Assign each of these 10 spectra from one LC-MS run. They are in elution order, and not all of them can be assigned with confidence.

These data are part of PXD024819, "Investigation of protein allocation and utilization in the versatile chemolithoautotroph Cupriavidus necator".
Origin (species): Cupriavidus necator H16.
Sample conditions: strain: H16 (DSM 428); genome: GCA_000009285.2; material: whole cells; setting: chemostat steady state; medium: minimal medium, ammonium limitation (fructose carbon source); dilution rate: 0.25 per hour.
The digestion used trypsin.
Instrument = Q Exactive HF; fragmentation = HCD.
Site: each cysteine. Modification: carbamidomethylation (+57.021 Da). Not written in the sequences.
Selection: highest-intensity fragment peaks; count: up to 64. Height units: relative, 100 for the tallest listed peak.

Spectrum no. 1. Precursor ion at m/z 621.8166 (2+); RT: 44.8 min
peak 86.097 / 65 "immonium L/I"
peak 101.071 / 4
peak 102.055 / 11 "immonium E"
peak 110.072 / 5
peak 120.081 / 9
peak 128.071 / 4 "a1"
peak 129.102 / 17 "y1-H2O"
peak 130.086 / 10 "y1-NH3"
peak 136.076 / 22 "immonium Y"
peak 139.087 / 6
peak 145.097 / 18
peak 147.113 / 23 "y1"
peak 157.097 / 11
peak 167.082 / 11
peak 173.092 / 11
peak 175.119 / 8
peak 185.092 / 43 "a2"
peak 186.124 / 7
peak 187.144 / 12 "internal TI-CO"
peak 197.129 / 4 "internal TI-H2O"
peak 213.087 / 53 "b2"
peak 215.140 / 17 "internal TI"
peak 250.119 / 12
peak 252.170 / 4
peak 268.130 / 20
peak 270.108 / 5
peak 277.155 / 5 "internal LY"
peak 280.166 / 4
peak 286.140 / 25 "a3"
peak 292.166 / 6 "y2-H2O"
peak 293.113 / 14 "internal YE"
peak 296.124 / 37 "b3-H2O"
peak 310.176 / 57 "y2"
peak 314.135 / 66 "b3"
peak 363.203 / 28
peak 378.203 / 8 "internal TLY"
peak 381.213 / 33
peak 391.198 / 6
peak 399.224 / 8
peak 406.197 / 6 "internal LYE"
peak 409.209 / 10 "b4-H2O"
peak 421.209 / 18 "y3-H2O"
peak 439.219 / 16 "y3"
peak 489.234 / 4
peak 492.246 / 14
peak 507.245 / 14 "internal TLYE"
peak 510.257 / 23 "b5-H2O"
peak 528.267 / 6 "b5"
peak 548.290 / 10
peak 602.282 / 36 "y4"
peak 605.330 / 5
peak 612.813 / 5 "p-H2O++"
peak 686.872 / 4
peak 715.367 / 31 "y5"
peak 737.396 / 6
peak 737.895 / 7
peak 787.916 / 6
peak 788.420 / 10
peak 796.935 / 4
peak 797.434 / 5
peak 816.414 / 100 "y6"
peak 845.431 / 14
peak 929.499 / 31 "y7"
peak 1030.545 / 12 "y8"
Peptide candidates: {"[Delta:H(2)C(2)]-EGTITLYEYK": "90%"}
Source protein: ABC-type transporter, periplasmic component: HAAT family (livK2, Q0K7B6)

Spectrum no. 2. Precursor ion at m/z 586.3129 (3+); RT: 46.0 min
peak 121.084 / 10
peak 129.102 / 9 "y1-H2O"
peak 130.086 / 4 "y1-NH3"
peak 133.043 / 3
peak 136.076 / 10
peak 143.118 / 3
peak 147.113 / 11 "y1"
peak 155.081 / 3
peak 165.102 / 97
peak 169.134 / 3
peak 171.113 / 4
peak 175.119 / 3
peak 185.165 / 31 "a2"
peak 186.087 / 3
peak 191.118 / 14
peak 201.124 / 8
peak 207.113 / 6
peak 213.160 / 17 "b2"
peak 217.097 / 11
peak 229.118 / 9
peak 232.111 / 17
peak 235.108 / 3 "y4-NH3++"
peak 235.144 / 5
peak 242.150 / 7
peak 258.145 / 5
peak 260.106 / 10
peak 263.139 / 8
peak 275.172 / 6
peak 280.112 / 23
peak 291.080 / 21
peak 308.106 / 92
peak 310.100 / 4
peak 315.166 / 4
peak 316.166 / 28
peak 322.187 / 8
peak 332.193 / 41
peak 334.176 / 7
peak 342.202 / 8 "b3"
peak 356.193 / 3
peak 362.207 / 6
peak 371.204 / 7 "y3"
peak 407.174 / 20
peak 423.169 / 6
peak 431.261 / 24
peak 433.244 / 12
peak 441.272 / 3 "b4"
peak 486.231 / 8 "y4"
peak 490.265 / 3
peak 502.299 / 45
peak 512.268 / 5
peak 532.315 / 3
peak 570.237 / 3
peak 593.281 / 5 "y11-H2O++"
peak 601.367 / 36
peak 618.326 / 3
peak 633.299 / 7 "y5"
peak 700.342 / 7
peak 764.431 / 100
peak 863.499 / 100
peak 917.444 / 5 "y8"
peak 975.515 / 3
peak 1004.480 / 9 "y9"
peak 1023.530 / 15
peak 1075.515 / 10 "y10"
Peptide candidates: {"IVEVLQASGNLFN[Deamidated]SHK": "90%"}
Chemical formula: C78H125N21O25
Source protein: Isoleucine--tRNA ligase (ileS, Q0K7A0)

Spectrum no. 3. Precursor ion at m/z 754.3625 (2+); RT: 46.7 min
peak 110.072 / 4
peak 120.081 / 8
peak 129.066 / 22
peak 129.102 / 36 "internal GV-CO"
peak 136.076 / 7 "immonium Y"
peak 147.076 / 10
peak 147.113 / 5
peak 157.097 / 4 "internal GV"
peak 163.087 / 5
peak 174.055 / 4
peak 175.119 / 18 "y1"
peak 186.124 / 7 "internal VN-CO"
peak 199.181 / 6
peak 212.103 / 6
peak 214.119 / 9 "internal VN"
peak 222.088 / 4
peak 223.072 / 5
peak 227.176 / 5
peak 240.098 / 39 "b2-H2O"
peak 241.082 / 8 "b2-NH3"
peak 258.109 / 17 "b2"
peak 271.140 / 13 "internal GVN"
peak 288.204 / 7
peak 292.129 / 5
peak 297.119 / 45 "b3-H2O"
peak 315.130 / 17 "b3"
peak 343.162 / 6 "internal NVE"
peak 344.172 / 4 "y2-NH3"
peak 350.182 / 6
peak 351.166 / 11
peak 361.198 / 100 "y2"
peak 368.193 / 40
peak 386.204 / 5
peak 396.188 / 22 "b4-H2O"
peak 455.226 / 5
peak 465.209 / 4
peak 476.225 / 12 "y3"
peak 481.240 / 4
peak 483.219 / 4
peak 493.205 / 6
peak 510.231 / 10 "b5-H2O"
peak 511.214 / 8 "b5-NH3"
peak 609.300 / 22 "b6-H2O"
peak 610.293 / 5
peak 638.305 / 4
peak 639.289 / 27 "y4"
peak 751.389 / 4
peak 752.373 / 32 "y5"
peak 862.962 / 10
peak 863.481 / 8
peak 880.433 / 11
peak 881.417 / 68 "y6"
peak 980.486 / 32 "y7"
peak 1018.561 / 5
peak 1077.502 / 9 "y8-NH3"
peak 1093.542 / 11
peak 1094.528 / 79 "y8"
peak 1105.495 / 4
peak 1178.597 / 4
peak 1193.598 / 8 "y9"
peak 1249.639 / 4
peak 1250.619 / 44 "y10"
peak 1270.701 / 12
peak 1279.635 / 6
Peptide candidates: {"EQGVNVEIYN[Deamidated]WR": "99%"}
Chemical formula: C67H98N18O22
Source protein: Probable extra-cytoplasmic solute receptor,putative component of transport system, tripartite tricarboxylate transport (TTT) family (H16_A3718, Q0K5E7)

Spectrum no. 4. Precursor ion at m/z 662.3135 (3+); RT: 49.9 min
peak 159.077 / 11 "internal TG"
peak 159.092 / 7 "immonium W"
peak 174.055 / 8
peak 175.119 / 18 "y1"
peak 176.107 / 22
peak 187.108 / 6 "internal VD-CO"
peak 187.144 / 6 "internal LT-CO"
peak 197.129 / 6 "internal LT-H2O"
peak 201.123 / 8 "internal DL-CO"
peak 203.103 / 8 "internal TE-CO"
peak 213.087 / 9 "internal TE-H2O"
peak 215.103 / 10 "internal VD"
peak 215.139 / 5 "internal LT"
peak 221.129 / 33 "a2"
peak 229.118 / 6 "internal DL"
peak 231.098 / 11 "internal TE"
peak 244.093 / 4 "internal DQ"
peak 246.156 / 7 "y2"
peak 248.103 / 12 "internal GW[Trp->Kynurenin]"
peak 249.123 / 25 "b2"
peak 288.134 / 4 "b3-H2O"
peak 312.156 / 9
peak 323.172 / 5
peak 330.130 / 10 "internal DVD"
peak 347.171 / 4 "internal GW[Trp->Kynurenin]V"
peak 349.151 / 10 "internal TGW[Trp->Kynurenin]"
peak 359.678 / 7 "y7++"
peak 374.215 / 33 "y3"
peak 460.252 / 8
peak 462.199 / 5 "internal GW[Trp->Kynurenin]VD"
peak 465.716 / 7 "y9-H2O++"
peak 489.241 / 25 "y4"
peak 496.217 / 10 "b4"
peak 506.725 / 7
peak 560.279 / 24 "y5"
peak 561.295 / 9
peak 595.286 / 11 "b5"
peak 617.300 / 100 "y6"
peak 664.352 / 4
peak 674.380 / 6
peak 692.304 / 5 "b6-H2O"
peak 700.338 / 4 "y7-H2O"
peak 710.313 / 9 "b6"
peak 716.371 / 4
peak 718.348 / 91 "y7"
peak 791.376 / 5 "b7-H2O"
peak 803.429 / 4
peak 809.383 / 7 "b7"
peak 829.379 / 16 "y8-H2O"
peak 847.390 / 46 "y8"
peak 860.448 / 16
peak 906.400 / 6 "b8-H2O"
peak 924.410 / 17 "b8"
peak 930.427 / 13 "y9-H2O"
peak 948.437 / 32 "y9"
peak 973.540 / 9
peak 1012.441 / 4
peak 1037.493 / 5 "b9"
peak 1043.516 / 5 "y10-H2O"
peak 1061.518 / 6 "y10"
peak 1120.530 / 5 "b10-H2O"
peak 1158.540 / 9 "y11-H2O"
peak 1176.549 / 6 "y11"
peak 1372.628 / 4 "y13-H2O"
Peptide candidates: {"FTGW[Trp->Kynurenin]VDVDLTETGADQAR": "90%"}
Chemical formula: C85H129N23O32
Source protein: 2,3-bisphosphoglycerate-dependent phosphoglycerate mutase (gpmA, Q0KET8)

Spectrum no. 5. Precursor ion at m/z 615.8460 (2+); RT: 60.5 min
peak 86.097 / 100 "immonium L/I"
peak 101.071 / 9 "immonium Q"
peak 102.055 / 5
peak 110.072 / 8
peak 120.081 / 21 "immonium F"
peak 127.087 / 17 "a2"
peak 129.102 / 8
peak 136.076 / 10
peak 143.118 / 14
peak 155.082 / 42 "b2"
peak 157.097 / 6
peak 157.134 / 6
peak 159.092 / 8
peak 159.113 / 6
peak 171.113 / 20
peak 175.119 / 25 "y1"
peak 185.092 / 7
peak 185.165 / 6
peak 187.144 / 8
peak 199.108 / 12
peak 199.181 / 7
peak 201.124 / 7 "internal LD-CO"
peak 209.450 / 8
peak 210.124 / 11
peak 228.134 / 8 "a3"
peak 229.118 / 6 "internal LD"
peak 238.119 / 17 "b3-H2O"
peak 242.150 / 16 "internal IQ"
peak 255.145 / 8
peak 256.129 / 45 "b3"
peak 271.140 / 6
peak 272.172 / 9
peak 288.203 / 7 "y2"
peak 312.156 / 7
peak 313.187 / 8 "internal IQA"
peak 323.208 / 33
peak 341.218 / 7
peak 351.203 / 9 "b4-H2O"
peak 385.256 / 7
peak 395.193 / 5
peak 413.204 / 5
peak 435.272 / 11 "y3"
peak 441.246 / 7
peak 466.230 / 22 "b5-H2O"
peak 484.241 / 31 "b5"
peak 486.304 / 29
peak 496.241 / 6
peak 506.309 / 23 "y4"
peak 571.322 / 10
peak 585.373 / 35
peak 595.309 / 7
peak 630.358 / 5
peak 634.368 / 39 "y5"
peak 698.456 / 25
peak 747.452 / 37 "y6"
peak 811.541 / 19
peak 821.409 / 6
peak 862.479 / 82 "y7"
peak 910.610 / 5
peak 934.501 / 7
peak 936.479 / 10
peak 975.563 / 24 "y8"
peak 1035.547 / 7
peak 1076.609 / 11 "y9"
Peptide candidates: {"[Delta:H(2)C(2)]-AGTLDIQAFLR": "85%"}

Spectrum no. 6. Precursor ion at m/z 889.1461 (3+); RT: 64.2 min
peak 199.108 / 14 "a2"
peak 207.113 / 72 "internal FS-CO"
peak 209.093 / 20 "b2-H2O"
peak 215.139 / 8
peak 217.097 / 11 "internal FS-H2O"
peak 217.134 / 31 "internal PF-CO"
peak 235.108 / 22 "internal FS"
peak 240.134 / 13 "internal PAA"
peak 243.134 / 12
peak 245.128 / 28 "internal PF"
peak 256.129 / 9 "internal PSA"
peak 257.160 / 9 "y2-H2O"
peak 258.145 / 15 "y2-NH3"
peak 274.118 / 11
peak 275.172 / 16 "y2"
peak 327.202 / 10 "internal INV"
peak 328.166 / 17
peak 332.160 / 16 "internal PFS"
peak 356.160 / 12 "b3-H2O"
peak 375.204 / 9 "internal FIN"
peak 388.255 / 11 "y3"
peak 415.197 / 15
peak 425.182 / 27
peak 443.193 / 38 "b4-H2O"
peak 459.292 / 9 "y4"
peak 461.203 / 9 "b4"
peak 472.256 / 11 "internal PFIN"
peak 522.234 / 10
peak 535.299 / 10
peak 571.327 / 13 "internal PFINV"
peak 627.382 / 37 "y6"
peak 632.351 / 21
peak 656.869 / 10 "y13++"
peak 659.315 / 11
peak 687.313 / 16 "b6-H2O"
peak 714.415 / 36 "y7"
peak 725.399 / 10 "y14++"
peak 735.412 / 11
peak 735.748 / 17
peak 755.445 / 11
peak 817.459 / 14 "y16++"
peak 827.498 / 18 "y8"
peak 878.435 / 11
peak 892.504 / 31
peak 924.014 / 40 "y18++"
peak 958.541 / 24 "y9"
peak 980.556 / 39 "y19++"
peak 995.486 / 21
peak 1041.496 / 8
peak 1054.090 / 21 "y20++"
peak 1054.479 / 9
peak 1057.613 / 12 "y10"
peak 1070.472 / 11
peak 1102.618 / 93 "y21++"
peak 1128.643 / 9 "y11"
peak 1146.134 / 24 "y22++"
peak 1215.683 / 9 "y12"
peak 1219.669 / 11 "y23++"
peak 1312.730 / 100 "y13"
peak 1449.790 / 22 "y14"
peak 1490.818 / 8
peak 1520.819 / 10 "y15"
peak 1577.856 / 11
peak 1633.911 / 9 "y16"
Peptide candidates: {"EPFSPFINVLAHPSAVMISPAALQK isolated at M+1": "99%"}
Chemical formula: C124H194N30O33S

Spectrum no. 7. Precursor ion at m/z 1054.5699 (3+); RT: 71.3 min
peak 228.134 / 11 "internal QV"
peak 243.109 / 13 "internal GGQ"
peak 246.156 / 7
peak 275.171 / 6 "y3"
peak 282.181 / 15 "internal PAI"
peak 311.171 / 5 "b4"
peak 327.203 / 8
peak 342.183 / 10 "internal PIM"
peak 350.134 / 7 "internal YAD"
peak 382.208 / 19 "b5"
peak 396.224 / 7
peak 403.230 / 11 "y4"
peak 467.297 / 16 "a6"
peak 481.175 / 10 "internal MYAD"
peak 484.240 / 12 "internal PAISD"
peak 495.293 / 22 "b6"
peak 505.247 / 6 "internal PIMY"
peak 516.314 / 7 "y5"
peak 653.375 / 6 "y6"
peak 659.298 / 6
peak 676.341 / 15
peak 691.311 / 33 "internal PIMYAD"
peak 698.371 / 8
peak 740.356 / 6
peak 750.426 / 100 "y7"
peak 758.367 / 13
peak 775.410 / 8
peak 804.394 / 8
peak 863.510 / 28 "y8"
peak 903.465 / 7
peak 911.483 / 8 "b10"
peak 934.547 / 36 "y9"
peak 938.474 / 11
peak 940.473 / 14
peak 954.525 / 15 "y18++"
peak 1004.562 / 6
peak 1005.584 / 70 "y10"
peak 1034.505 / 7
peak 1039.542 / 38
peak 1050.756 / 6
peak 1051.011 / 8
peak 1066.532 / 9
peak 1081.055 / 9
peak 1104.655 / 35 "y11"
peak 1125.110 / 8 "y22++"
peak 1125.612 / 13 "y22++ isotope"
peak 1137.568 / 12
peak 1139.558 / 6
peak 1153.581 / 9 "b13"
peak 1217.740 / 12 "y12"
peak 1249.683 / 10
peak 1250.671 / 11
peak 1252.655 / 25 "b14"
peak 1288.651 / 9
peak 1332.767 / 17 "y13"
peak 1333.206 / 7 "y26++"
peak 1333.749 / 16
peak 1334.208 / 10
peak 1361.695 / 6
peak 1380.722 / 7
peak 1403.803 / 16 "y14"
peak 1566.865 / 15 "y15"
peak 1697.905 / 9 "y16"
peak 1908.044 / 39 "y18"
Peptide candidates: {"GGVPAISDTLGGQVPIMYADLVAALPHIQAGK isolated at M+2": "50%", "GGVPAISDTIGGQVPIMYADLVAALPHIQAGK isolated at M+2": "50%"}

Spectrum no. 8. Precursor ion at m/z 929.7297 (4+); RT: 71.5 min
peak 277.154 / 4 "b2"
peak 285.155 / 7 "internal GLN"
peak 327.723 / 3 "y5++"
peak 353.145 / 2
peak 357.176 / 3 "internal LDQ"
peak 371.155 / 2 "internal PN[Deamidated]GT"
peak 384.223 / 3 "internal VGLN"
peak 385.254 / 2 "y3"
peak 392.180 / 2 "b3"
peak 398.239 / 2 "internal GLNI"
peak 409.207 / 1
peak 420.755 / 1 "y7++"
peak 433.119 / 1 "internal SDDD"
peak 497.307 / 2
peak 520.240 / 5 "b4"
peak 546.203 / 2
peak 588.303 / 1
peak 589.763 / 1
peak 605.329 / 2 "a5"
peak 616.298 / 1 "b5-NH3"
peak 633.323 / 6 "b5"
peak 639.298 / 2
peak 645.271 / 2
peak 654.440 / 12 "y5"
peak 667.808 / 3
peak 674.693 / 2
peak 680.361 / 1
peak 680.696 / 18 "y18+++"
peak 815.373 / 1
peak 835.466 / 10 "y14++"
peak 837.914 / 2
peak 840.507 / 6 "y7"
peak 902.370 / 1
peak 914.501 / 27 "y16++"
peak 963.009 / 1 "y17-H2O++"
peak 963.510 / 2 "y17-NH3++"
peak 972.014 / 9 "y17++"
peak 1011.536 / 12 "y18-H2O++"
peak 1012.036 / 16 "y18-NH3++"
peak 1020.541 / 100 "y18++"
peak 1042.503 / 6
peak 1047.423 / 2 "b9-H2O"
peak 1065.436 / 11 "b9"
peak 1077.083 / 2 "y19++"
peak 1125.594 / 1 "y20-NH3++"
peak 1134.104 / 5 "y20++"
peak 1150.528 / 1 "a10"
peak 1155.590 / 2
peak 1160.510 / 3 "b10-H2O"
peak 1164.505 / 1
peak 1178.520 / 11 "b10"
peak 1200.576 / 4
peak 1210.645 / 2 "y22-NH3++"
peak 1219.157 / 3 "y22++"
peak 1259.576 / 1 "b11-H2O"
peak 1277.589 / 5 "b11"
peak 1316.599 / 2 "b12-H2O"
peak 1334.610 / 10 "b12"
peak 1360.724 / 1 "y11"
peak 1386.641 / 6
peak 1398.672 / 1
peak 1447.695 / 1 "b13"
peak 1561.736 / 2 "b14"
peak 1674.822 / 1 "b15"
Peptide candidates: {"YLDQISDDDIVGLNIPN[Deamidated]GTPLVYELDADLRPLR isolated at M+2": "90%"}
Chemical formula: C165H261N41O56
Source protein: 2,3-bisphosphoglycerate-dependent phosphoglycerate mutase (gpmA, Q0KET8)

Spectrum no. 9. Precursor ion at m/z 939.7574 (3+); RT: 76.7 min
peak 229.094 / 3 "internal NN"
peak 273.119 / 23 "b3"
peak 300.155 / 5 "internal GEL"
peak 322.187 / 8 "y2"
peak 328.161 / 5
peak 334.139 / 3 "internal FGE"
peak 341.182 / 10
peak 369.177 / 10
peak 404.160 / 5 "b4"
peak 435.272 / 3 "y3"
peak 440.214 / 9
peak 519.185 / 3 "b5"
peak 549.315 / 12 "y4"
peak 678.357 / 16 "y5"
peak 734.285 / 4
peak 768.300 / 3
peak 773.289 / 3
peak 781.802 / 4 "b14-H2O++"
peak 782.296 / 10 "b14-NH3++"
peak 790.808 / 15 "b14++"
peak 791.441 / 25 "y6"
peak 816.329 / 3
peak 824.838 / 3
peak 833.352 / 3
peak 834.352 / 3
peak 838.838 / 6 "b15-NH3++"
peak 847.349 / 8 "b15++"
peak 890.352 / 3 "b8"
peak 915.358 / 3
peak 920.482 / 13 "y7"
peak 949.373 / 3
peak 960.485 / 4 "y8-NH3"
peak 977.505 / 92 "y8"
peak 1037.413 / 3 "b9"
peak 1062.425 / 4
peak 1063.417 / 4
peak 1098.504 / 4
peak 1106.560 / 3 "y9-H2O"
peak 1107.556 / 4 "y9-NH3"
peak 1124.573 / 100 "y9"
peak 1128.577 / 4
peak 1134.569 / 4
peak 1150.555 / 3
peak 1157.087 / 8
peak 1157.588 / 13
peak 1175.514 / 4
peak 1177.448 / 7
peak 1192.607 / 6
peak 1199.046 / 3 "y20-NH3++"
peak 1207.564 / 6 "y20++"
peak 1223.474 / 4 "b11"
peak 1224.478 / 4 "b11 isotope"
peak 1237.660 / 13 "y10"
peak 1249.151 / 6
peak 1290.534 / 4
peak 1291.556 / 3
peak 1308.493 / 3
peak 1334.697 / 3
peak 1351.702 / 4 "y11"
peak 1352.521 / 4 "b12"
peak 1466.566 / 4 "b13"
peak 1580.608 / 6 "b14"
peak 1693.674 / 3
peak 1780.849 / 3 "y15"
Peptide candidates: {"TGNMN[Deamidated]FSHFGEENNLFGELENLFR": "98%"}
Chemical formula: C124H177N33O41S
Source protein: Phosphoribulokinase, chromosomal (cfxP, P19923)

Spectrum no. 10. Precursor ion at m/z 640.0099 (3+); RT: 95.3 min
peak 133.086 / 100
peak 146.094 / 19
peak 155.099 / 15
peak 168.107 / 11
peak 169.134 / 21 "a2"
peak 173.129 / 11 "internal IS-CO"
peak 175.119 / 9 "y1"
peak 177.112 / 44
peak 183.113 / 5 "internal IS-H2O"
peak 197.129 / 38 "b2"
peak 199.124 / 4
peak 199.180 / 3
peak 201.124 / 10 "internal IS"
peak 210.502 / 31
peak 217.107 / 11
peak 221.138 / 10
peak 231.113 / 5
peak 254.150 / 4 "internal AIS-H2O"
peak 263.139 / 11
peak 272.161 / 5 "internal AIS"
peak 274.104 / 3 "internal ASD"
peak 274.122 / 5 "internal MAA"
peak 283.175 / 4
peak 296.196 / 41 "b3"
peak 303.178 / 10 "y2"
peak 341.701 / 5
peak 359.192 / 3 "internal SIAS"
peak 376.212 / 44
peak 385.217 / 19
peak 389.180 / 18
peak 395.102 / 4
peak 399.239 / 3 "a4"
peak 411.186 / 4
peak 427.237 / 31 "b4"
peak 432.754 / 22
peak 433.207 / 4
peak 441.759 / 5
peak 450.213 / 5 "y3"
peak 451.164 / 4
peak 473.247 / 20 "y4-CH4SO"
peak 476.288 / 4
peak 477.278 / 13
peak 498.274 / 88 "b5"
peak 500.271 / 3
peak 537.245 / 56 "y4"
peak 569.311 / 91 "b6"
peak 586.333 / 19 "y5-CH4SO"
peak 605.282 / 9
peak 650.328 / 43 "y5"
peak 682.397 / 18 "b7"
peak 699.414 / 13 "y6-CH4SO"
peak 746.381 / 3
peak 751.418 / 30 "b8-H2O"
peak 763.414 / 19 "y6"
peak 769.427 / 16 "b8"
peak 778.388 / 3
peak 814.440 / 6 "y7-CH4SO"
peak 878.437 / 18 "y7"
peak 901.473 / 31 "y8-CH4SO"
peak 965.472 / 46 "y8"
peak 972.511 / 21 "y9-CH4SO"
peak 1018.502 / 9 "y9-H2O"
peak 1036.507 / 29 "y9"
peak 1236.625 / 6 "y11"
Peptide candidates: {"[Delta:H(2)C(2)]-VAVMAAISIASDLLSM[Oxidation]QR": "90%"}
Source protein: Cell division protein ZapA (H16_A2974, Q0K7H1)